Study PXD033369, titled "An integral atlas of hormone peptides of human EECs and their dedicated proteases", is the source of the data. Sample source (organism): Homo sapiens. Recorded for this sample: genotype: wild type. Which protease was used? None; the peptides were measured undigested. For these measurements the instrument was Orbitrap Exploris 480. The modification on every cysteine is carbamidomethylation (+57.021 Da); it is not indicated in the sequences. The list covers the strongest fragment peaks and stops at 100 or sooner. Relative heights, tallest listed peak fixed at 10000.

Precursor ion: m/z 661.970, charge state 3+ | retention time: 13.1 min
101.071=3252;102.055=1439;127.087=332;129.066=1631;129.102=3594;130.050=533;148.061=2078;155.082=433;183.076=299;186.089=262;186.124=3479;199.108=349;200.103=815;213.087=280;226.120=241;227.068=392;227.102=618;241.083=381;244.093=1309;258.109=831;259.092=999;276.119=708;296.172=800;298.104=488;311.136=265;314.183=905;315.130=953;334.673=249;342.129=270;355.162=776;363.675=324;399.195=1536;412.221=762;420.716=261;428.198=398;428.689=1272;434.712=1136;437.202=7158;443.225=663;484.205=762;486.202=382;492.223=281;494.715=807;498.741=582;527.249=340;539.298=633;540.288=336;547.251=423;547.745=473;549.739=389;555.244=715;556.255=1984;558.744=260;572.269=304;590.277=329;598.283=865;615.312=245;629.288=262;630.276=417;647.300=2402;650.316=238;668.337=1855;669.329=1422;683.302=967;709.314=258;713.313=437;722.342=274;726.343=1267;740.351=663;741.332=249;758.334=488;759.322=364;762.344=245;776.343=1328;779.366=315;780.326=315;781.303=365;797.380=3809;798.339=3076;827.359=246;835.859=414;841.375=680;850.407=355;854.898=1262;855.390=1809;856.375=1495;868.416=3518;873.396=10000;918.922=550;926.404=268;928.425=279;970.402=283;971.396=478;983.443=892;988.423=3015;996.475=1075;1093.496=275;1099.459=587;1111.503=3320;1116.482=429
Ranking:
  GAGKPGAEEAQDPEGKGEQE, 99%
Formula: C80H126N24O35
Intensity explained: 82%
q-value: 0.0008
From protein: Chromogranin-A (CHGA, P10645)
Position in protein: 279-298
Protein's organism: Homo sapiens
Explained peaks:
* 101.071 = a2
* 102.055 = E immonium
* 127.087 = int(PG-CO)
* 129.066 = b2
* 130.050 = y1-H2O
* 148.061 = y1
* 155.082 = int(PG)
* 186.089 = b3
* 186.124 = int(GK)
* 199.108 = int(PE-CO)
* 200.103 = int(AQ)
* 213.087 = int(DP)
* 226.120 = b6-NH3 2+
* 227.102 = int(PE)
* 244.093 = int(QD)
* 258.109 = y2-H2O
* 259.092 = y2-NH3
* 276.119 = y2
* 296.172 = b4-H2O
* 314.183 = b4
* 315.130 = int(AQD)
* 334.673 = b8 2+
* 342.129 = int(DPE)
* 355.162 = int(PGAE)
* 399.195 = b9 2+
* 412.221 = int(PEGK)
* 428.198 = y8-H2O 2+
* 428.689 = y8-NH3 2+
* 434.712 = b10 2+
* 437.202 = y8 2+
* 443.225 = int(KGEQ)
* 484.205 = int(PGAEE)
* 486.202 = y9-NH3 2+
* 494.715 = y9 2+
* 498.741 = b11 2+
* 539.298 = b7
* 547.251 = b12-H2O 2+
* 547.745 = b12-NH3 2+
* 549.739 = y10-H2O 2+
* 555.244 = int(PGAEEA)
* 556.255 = b12 2+
* 558.744 = y10 2+
* 572.269 = y5-H2O
* 590.277 = y5
* 598.283 = int(PEGKGE)
* 629.288 = y6-H2O
* 630.276 = y6-NH3
* 647.300 = y6
* 668.337 = b8
* 758.334 = y7-H2O
* 759.322 = y7-NH3
* 776.343 = y7
* 779.366 = b9-H2O
* 797.380 = b9
* 835.859 = y16 2+
* 850.407 = b10-H2O
* 854.898 = b18 2+
* 855.390 = y8-H2O
* 856.375 = y8-NH3
* 868.416 = b10
* 873.396 = y8
* 918.922 = b19 2+
* 928.425 = y18 2+
* 971.396 = y9-NH3
* 988.423 = y9
* 996.475 = b11
* 1093.496 = b12-H2O
* 1099.459 = y10-NH3
* 1111.503 = b12
* 1116.482 = y10